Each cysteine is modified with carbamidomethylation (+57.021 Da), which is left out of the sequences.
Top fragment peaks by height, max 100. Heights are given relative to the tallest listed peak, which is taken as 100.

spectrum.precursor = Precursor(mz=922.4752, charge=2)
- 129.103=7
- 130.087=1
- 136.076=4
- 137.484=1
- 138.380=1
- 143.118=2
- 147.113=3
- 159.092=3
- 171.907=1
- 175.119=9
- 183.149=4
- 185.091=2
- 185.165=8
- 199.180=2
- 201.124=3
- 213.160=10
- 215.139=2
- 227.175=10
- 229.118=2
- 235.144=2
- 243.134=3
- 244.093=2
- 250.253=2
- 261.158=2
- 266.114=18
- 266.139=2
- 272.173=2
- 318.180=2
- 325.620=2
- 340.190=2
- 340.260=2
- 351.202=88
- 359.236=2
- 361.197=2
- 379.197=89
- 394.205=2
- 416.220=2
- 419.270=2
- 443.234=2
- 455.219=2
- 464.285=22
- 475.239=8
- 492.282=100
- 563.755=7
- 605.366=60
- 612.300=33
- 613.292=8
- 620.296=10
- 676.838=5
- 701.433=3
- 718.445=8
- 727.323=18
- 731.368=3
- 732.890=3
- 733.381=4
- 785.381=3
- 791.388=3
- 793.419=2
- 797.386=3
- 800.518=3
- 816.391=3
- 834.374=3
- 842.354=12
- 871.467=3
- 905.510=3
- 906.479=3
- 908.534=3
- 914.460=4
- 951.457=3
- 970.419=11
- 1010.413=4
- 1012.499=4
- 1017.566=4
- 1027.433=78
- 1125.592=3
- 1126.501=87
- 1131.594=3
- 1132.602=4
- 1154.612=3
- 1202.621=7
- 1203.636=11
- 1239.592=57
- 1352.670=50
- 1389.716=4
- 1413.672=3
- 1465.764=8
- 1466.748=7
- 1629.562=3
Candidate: [Gln->pyro-Glu]-QGPILLIVGQDDHNWR
Conf.: 0.99
Also possible: n/a
Formula: C83H126N24O24; Monoisotopic mass: 1842.9377 Da; Share of listed intensity explained: 82%; From protein: Peroxisomal succinyl-coenzyme A thioesterase (ACOT4, Q8N9L9); Species: Homo sapiens; Measured neutral mass: 1842.936 Da
Fragment assignments: imm(W) 159.092, y1+ 175.119, internal IV-CO 185.165, internal IL-CO 199.180, internal IV 213.160, internal IL 227.175, internal QD 244.093, b3+ 266.114, internal ILL 340.260, a4+ 351.202, y2+ 361.197, b4+ 379.197, a5+ 464.285, y3+ 475.239, b5+ 492.282, y9++ 563.755, b6+ 605.366, y4+ 612.300, y10++ 620.296, y11++ 676.838, b7+ 718.445, y5+ 727.323, y12++ 733.381, y6+ 842.354, y7+ 970.419, y8-NH3+ 1010.413, y8+ 1027.433, y9+ 1126.501, y10+ 1239.592, y11+ 1352.670, y12+ 1465.764

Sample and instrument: Taxonomy: Homo sapiens. The sample: run type: fraction series; strain: Hep3B; material: cells; health: hepatocellular carcinoma; method: Q Exactive, data-dependent LC-MS/MS; fraction: fraction 12. Frag. method: HCD.